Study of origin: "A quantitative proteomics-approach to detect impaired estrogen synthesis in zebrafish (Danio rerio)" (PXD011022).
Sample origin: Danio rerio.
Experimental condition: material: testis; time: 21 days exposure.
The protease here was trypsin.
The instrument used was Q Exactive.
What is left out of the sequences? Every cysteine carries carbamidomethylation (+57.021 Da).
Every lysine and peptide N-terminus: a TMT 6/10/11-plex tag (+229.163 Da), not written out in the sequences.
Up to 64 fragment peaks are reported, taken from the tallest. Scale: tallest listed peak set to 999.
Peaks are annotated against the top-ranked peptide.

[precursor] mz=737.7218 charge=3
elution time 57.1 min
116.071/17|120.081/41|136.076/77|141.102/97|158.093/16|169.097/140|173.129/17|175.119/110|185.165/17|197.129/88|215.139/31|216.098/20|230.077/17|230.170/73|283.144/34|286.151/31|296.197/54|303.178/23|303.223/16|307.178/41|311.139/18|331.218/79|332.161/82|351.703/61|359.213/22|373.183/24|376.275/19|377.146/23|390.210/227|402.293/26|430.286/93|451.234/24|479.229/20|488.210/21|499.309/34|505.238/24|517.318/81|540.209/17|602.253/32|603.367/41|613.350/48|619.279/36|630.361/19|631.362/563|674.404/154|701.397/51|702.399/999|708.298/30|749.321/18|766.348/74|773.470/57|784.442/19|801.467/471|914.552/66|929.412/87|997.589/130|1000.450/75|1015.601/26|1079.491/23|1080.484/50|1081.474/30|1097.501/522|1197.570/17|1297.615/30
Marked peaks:
175.119 → y1
303.178 → y2
390.210 → y3
505.238 → y4
619.279 → y5
766.348 → y6
929.412 → y7
1000.450 → y8
1097.501 → y9
1297.615 → y11
331.218 → b1
430.286 → b2
517.318 → b3
631.362 → b4
702.399 → b5
801.467 → b6
914.552 → b7
1015.601 → b8
158.093 → y1-NH3
286.151 → y2-NH3
373.183 → y3-NH3
488.210 → y4-NH3
602.253 → y5-NH3
749.321 → y6-NH3
1079.491 → y9-H2O
1080.484 → y9-NH3
499.309 → b3-H2O
613.350 → b4-H2O
784.442 → b6-NH3
997.589 → b8-H2O
303.223 → a1
402.293 → a2
603.367 → a4
674.404 → a5
773.470 → a6
141.102 → internal-PA-CO
169.097 → internal-PA
197.129 → internal-VP
215.139 → internal-IT
216.098 → internal-SQ
230.077 → internal-ND
283.144 → internal-YF-CO
311.139 → internal-YF
332.161 → internal-PAY
377.146 → internal-FND
479.229 → internal-PAYF
540.209 → internal-YFND
708.298 → internal-PAYFND
120.081 → F immonium
136.076 → Y immonium
230.170 → whole tag
Interpretation: TVSNAVITVPAYFNDSQR
Assignment confidence: 99%
PTMs: only the fixed ones | Formula: C95[13C]4H156N25[15N]O31 | Calculated monoisotopic mass: 2210.1534 Da | Precursor error: -4.5 ppm | Intensity explained: 93% | Bonds covered: 17 of 17 | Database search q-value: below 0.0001 | Measured neutral mass: 2210.144 Da | Order taken from the database: none